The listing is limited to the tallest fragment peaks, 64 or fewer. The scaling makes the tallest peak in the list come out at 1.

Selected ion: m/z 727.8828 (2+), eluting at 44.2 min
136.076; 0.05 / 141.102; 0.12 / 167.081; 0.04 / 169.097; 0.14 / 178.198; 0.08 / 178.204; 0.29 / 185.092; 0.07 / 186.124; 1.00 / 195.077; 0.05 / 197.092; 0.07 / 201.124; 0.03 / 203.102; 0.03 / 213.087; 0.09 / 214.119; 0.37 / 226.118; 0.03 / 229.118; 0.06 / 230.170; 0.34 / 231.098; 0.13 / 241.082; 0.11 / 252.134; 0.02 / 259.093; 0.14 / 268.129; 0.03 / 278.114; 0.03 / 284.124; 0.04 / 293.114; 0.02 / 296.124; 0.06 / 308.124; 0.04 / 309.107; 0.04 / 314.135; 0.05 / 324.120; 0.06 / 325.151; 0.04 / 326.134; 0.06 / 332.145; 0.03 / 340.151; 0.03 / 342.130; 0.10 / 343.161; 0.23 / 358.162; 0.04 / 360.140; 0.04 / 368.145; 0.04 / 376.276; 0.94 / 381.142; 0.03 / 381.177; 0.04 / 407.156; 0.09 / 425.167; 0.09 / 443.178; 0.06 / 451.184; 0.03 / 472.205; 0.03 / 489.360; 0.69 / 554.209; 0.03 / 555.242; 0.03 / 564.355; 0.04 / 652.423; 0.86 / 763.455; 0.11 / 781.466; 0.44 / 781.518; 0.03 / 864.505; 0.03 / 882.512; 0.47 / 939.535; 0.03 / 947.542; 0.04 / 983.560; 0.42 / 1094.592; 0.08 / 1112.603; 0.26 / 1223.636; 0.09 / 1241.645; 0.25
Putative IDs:
  NVEETTEYLK(tmt): 0.99
Modifications: a TMT 6/10/11-plex tag on K10; Formula: C61[13C]4H104N13[15N]O23; Calculated monoisotopic mass: 1453.7503 Da; Precursor mass error: +0.5 ppm; Explained intensity: 83%; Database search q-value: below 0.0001; Observed mass: 1453.751 Da; Residues whose order the peaks leave open: N1-V2
Fragment matches: 136.076 [immonium Y] | 185.092 [internal TT-H2O] | 186.124 [a2] | 197.092 [b2-NH3] | 201.124 [internal VE-CO] | 203.102 [internal TT] | 213.087 [internal ET-H2O] | 214.119 [b2] | 229.118 [internal VE] | 230.170 [tag ion] | 231.098 [internal ET] | 241.082 [internal EE-H2O] | 259.093 [internal EE] | 293.114 [internal EY] | 314.135 [internal ETT-H2O] | 325.151 [b3-H2O] | 326.134 [b3-NH3] | 332.145 [internal ETT] | 340.151 [internal VEE-H2O] | 342.130 [internal EET-H2O] | 343.161 [b3] | 358.162 [internal VEE] | 360.140 [internal EET] | 376.276 [y1] | 472.205 [b4] | 489.360 [y2] | 555.242 [b5-H2O] | 652.423 [y3] | 763.455 [y4-H2O] | 781.466 [y4] | 864.505 [y5-H2O] | 882.512 [y5] | 983.560 [y6] | 1094.592 [y7-H2O] | 1112.603 [y7] | 1223.636 [y8-H2O] | 1241.645 [y8]

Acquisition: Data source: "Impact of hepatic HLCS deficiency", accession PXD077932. The sample was sourced from Mus musculus. Sample details: run type: fraction series; material: liver; genotype: Hlcs floxed; time: 24 h fasted; tmt mix: eGFP-injected control and iCre-injected Hlcs liver knockout; fraction: 3. Digestion enzyme: trypsin. Mass spectrometer Orbitrap Fusion Lumos, fragmentation HCD.